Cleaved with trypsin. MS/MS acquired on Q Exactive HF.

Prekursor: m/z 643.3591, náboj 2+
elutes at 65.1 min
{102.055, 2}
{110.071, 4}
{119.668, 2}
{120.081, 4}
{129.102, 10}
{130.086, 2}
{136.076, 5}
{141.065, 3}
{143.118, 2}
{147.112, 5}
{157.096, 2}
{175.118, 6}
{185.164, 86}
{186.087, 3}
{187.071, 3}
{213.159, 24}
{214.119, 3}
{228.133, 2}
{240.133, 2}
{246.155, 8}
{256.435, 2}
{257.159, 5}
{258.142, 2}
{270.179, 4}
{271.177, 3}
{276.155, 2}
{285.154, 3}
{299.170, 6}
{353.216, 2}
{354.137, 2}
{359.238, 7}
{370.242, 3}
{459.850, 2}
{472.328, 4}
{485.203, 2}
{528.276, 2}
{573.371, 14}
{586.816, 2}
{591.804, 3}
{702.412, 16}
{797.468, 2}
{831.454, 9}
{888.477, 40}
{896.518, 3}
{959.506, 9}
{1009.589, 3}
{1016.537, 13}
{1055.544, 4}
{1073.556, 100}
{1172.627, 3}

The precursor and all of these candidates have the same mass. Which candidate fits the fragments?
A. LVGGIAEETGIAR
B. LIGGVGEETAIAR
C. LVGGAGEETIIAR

Answer: C

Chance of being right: 99%
Identified fragments: 102.055 -> immonium E, 129.102 -> int(VG-CO), 157.096 -> int(VG), 175.118 -> y1, 185.164 -> a2, 186.087 -> int(GGA), 187.071 -> int(GE), 213.159 -> b2, 214.119 -> int(VGG), 246.155 -> y2, 270.179 -> b3, 285.154 -> int(VGGA), 359.238 -> y3, 472.328 -> y4, 528.276 -> y11-H2O 2+, 573.371 -> y5, 586.816 -> y12 2+, 702.412 -> y6, 831.454 -> y7, 888.477 -> y8, 959.506 -> y9, 1016.537 -> y10, 1055.544 -> y11-H2O, 1073.556 -> y11, 1172.627 -> y12